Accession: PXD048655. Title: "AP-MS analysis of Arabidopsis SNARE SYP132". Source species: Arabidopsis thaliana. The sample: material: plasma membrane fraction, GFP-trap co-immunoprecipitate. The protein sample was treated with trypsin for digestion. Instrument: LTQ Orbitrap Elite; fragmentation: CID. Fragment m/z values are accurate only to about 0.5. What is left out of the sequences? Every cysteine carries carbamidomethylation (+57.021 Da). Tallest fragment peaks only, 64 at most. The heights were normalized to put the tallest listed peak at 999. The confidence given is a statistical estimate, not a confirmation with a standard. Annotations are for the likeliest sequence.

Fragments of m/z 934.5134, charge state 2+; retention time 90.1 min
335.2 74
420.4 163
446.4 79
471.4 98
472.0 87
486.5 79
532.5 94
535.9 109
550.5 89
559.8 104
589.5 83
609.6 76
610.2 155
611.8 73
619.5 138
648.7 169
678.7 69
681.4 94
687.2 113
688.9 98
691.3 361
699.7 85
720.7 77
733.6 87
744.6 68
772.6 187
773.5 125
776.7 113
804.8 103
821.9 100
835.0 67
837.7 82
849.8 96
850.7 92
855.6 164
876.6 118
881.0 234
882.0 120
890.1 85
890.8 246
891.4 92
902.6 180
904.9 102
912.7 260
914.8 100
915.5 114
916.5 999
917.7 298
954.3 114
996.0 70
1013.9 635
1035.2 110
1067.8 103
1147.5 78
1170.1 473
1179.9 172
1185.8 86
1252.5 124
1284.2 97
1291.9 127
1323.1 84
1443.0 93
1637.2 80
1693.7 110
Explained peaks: 446.4 [y4]; 559.8 [y5 +L]; 914.8 [y8 +LLE]; 1013.9 [y9 +V]; 1170.1 [y11 +GV]; 891.4 [y16^2]; 699.7 [b6]; 855.6 [b8 +GV]; 1067.8 [b10 +VL]; 1637.2 [b15]; 996.0 [y9-H2O]; 681.4 [b6-H2O]; 837.7 [b8-H2O]; 1291.9 [b12-H2O]
Candidates, best first:
  SDVYSFGVVLLELLTGR [25%]
  SDVYSFGVVLLEILTGR [25%]
  SDVYSFGVVLLELITGR [25%]
  SDVYSFGVVLLEIITGR [25%]
Leucine and isoleucine cannot be told apart here.